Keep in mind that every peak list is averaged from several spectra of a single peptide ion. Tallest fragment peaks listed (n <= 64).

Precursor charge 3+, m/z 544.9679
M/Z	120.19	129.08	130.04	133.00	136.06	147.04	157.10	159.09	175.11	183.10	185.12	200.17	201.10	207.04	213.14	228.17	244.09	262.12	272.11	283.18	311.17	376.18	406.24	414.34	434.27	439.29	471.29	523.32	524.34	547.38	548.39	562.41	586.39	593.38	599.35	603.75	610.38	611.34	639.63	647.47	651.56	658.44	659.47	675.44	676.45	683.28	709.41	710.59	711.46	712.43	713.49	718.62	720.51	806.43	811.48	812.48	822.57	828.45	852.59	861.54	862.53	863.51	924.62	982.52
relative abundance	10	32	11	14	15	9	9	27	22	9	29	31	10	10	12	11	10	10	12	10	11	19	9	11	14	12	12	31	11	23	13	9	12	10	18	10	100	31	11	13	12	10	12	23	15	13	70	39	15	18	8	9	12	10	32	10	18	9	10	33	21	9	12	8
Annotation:
  610.38 y(5)
  709.41 y(6)
  710.59 y(6) 13C
  811.48 b(8)
  523.32 y(4)
  611.34 y(5) 13C
  175.11 y(1)
  376.18 y(3)
  822.57 y(7)
  924.62 b(9)
  213.14 b(2)
  651.56 b(7)
  524.34 y(4) 13C
  120.19 imm F
  812.48 b(8) 13C
  157.10 y(1)-H2O
  406.24 b(8)²⁺
  982.52 y(8)
Best hit: VLKPGGVC(cam)IVSFSNR (almost certain)
Calculated mass: 1631.8817 Da
Cleavages seen: 8 of 14
Order not shown by the fragments: V1-L2, K3-V7, S13-N14

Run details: Source species: Zea mays. Fragment ions were generated by HCD. Low-resolution MS/MS; allow 0.5 m/z on fragment masses.